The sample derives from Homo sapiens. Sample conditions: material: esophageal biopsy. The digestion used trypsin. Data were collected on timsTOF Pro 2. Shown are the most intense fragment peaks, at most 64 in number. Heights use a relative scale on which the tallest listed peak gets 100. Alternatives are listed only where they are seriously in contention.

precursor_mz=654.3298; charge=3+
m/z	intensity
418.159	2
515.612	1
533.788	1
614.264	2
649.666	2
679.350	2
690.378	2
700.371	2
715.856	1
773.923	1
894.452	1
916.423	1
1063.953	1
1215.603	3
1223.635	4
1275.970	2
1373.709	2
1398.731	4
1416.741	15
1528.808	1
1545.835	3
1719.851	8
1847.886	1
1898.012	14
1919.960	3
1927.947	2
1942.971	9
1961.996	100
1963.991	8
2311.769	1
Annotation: {"679.350": "y12-NH3++", "690.378": "y6", "1719.851": "y15", "1847.886": "y16"}
Leading candidate: LQEDTDKANKQSSVLER
Estimated probability: 60%
Observed mass: 1959.968 Da